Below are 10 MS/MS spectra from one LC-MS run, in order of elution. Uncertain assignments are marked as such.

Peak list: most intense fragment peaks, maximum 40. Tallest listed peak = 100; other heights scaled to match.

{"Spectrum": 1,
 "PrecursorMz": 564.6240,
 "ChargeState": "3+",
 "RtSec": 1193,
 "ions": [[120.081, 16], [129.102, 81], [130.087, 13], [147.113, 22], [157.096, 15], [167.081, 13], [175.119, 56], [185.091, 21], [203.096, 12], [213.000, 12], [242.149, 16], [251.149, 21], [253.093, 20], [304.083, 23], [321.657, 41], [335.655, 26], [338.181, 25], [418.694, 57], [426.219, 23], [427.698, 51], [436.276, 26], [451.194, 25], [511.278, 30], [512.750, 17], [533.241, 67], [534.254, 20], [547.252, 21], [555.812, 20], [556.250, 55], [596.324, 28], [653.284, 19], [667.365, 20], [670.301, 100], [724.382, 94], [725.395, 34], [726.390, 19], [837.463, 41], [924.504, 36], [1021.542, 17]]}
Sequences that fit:
1. FRNDHPSIGAGIHNR picked at isotope +1: high, 99%
Residues the ladder does not order: F1-D4, G11-I12, H13-N14
Annotation: {"F immonium": 120.081, "PS-CO internal": 157.096, "PS-H2O internal": 167.081, "y(1)": 175.119, "PS internal": 185.091, "IGA internal": 242.149, "IH internal": 251.149, "DH internal": 253.093, "b(5)(2+)": 335.655, "b(7)-H2O(2+)": 418.694, "y(3)": 426.219, "b(7)(2+)": 427.698, "y(10)(2+)": 511.278, "b(9)(2+)": 512.750, "b(4)": 533.241, "y(5)": 596.324, "b(5)-NH3": 653.284, "y(6)": 667.365, "b(5)": 670.301, "y(7)": 724.382, "y(8)": 837.463, "y(9)": 924.504, "y(10)": 1021.542}

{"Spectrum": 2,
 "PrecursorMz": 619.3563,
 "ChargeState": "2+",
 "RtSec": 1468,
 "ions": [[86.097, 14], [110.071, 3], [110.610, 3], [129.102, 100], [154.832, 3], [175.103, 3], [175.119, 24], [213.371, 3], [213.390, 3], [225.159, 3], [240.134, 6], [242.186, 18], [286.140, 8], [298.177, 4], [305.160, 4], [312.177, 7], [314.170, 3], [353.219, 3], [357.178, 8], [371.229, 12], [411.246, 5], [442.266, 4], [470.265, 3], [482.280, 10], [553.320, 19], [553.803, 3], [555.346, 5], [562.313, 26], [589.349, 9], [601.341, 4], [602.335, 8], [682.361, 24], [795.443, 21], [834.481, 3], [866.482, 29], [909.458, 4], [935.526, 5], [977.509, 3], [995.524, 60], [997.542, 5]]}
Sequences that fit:
1. IKEALEAAVHR picked at isotope +1: high, 99%
Residues the ladder does not order: none
Annotation: {"L/I immonium": 86.097, "H immonium": 110.071, "y(1)": 175.119, "b(2)-NH3": 225.159, "b(2)": 242.186, "y(2)": 312.177, "EAL internal": 314.170, "b(3)-H2O": 353.219, "b(3)": 371.229, "y(3)": 411.246, "b(4)": 442.266, "y(4)": 482.280, "y(5)": 553.320, "y(10)-NH3(2+)": 553.803, "b(5)": 555.346, "y(10)(2+)": 562.313, "y(6)": 682.361, "y(7)": 795.443, "y(8)": 866.482, "y(9)-H2O": 977.509, "y(9)": 995.524}

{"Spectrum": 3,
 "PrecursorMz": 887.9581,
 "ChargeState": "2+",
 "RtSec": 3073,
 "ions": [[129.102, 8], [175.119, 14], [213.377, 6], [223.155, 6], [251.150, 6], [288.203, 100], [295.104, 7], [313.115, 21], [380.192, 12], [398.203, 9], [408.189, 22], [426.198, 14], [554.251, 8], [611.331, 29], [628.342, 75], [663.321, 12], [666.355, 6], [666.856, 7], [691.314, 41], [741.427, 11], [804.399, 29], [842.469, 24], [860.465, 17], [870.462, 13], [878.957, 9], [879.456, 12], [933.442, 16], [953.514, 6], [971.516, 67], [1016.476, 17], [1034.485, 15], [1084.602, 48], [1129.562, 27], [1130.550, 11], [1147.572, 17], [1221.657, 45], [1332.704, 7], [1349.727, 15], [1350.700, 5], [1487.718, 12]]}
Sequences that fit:
1. AN(-17.03)GSIQHIETIPQDIR: medium, 70%
2. none of these: very low, 30%
Annotation: {"y(1)": 175.119, "HI-CO internal": 223.155, "HI internal": 251.150, "y(2)": 288.203, "b(4)-H2O": 295.104, "b(4)": 313.115, "HIE internal": 380.192, "a(5)": 398.203, "b(5)-H2O": 408.189, "b(5)": 426.198, "b(6)": 554.251, "y(10)(2+)": 611.331, "y(5)": 628.342, "a(7)": 663.321, "y(11)-H2O(2+)": 666.355, "y(11)-NH3(2+)": 666.856, "b(7)": 691.314, "y(6)": 741.427, "b(8)": 804.399, "y(7)": 842.469, "p-H2O(2+)": 878.957, "p-NH3(2+)": 879.456, "b(9)": 933.442, "y(8)-H2O": 953.514, "y(8)": 971.516, "b(10)-H2O": 1016.476, "b(10)": 1034.485, "y(9)": 1084.602, "b(11)-H2O": 1129.562, "b(11)-NH3": 1130.550, "b(11)": 1147.572, "y(10)": 1221.657, "y(11)-NH3": 1332.704, "y(11)": 1349.727, "b(14)": 1487.718}

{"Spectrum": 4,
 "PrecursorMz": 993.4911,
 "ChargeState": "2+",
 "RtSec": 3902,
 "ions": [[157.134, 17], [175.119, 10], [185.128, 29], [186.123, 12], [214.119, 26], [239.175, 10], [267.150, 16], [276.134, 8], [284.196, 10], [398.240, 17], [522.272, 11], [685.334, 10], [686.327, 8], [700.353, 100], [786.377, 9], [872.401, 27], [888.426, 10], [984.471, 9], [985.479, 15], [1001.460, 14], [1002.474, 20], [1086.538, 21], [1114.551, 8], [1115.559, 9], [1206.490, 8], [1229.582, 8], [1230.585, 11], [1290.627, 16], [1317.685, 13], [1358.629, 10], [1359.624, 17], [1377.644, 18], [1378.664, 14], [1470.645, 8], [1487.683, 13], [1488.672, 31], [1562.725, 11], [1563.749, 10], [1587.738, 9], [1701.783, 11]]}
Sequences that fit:
1. ALVNVEEDINTTYNNFK picked at isotope +2: high, 99%
Residues the ladder does not order: A1-L2, N10-T11, N14-K17
Annotation: {"a(2)": 157.134, "b(2)": 185.128, "b(3)": 284.196, "b(4)": 398.240, "y(4)": 522.272, "y(5)": 685.334, "y(6)": 786.377, "y(8)": 1001.460, "y(9)": 1114.551, "y(9) M+1": 1115.559, "y(10)": 1229.582, "y(10) M+1": 1230.585, "y(11)": 1358.629, "y(11) M+1": 1359.624, "y(12)-NH3": 1470.645, "y(12)": 1487.683}

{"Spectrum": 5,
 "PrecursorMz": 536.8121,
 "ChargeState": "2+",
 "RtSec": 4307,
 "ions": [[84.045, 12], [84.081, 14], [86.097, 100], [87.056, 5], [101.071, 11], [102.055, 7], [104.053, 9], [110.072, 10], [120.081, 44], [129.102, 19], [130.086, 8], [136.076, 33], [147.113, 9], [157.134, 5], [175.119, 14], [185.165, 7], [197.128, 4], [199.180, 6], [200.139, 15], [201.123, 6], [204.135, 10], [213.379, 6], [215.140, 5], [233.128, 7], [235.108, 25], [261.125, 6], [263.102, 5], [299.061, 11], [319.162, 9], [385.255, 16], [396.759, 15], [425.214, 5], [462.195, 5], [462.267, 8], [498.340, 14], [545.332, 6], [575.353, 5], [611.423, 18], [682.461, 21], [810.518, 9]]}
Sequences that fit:
1. N(+0.98)FQAILPLR: high, 98%
Residues the ladder does not order: N1-F2, P7-L8
Annotation: {"Q-NH3 immonium": 84.045, "L/I immonium": 86.097, "Q immonium": 101.071, "F immonium": 120.081, "y(1)": 175.119, "a(2)": 235.108, "b(2)": 263.102, "y(3)": 385.255, "b(4)": 462.195, "y(4)": 498.340, "y(5)": 611.423, "y(6)": 682.461, "y(7)": 810.518}

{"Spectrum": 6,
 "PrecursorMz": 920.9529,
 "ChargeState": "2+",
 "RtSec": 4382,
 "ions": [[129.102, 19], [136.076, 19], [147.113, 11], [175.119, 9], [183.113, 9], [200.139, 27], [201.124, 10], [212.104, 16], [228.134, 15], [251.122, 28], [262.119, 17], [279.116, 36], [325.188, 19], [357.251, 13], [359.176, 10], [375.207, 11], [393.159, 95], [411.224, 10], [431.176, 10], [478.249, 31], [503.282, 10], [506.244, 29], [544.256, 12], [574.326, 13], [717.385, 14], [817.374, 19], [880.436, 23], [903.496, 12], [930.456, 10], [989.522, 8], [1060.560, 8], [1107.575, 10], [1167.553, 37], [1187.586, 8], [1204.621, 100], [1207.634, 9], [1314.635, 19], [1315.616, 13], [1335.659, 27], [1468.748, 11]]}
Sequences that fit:
1. MFNIMPNIYE(+14.02)ADLQK: fairly high, 90%
Residues the ladder does not order: M1-F2, N7-I8, Y9-E10, D12-Q14
Annotation: {"y(1)-H2O": 129.102, "Y immonium": 136.076, "y(1)": 147.113, "NI-CO internal": 200.139, "PN internal": 212.104, "NI internal": 228.134, "a(2)": 251.122, "FN internal": 262.119, "b(2)": 279.116, "PNI internal": 325.188, "NIM internal": 359.176, "b(3)": 393.159, "a(4)": 478.249, "y(4)": 503.282, "b(4)": 506.244, "y(5)": 574.326, "y(7)": 880.436, "y(9)": 1107.575, "y(10)-NH3": 1187.586, "y(10)": 1204.621, "y(11)": 1335.659}

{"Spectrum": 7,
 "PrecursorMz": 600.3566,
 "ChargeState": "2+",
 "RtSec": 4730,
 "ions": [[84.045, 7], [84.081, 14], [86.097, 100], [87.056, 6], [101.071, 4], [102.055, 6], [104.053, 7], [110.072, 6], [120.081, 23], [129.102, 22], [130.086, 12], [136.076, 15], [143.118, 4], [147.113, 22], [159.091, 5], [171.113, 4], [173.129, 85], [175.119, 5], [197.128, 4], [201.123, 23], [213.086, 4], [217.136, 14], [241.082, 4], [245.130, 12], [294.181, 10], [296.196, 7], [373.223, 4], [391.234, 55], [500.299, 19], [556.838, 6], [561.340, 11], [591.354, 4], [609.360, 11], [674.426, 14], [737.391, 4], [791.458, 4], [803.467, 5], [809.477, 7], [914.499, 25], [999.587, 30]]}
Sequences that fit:
1. SLLT(-18.01)ELGLPFK: medium, 80%
2. none of these: very low, 20%
Annotation: {"E-H2O immonium": 84.045, "K-NH3 immonium": 84.081, "L/I immonium": 86.097, "E immonium": 102.055, "F immonium": 120.081, "y(1)-H2O": 129.102, "y(1)-NH3": 130.086, "LG-CO internal": 143.118, "y(1)": 147.113, "LG internal": 171.113, "a(2)": 173.129, "LT(-18.01) internal": 197.128, "b(2)": 201.123, "T(-18.01)E internal": 213.086, "PF internal": 245.130, "y(2)": 294.181, "b(3)-H2O": 296.196, "y(3)-H2O": 373.223, "y(3)": 391.234, "y(9)(2+)": 500.299, "y(10)(2+)": 556.838, "y(5)": 561.340, "p-H2O(2+)": 591.354, "y(6)": 674.426, "y(7)": 803.467, "b(8)": 809.477, "y(9)": 999.587}

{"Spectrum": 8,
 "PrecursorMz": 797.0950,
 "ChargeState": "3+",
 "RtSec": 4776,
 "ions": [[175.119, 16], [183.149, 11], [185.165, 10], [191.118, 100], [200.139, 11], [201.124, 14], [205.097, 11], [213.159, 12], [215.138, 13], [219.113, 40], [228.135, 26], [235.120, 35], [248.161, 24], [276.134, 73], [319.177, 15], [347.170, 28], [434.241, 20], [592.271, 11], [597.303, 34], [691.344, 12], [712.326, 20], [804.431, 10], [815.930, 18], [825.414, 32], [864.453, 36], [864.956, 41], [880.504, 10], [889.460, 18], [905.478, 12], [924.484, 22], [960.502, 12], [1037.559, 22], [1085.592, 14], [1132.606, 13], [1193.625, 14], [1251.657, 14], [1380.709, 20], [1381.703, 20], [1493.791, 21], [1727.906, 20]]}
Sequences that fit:
1. AFGAVLTPHLEDVLVIDYWTK picked at isotope +2: high, 99%
Residues the ladder does not order: A1-F2, V5-T7, E11-V13, T20-K21
Annotation: {"VL-CO internal": 185.165, "a(2)": 191.118, "FG internal": 205.097, "VL internal": 213.159, "LT internal": 215.138, "b(2)": 219.113, "GAV internal": 228.135, "PH internal": 235.120, "y(2)": 248.161, "b(3)": 276.134, "a(4)": 319.177, "b(4)": 347.170, "y(3)": 434.241, "PHLED internal": 592.271, "y(4)": 597.303, "PHLEDV internal": 691.344, "y(5)": 712.326, "y(13)(2+)": 815.930, "y(6)": 825.414, "y(14)(2+)": 864.453, "y(14)(2+) M+1": 864.956, "y(7)": 924.484, "y(8)": 1037.559, "y(11)": 1380.709, "y(11) M+1": 1381.703, "y(12)": 1493.791, "y(14)": 1727.906}

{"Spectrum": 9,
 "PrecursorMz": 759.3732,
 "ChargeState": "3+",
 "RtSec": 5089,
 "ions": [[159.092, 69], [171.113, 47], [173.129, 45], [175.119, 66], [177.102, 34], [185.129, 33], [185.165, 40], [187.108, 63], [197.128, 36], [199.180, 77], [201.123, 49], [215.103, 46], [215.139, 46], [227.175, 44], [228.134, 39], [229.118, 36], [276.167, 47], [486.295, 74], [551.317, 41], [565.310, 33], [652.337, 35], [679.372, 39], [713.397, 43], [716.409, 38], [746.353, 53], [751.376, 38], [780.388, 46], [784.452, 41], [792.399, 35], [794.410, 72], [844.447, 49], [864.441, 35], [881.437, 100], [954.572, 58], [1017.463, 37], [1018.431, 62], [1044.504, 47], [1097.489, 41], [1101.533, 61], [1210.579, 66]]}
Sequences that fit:
1. AAFFSFNVGLDQWNFDAGLR picked at isotope +1: low, 55%
2. none of these: low, 45%
Annotation: {"W immonium": 159.092, "y(1)": 175.119, "y(7)": 792.399}

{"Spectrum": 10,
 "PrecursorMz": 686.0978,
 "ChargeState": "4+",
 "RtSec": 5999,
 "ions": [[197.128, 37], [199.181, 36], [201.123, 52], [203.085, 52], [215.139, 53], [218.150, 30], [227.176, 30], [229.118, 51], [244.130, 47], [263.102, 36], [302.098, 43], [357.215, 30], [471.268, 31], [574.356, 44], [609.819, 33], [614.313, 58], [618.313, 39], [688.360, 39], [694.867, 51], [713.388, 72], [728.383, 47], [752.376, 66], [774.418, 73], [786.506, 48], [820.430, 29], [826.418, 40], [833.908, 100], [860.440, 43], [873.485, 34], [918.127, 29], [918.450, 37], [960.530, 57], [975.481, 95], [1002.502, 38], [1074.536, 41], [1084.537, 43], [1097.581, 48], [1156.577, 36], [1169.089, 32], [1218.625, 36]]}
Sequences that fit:
1. KDLQEVFDVYDAVTEKIEVENEK picked at isotope +1: high, 99%
Residues the ladder does not order: K1-D2, Q4-E5, A12-V13, T14-E18, V19-K23
Annotation: {"b(2)": 244.130, "b(3)": 357.215, "y(10)(2+)": 609.819, "b(5)": 614.313, "y(5)": 618.313, "y(12)(2+)": 694.867, "b(6)": 713.388, "y(13)(2+)": 752.376, "y(14)(2+)": 833.908, "b(7)": 860.440, "b(8)": 975.481, "b(9)": 1074.536, "y(10)": 1218.625}

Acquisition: Derived from Maribacter sp. MAR_2009_72. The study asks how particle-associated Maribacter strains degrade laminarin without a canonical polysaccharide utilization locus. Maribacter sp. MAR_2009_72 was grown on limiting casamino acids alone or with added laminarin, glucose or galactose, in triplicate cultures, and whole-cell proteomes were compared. The sample: strain: MAR_2009_72 (DSM 29384); material: cells; medium: HaHa_100V with 0.3 g/L casamino acids; treatment: galactose; dose: 2 g/L; time: harvest at OD600 0.25. Digestion enzyme: trypsin. Tandem mass spectra were obtained on Q Exactive HF by means of HCD fragmentation.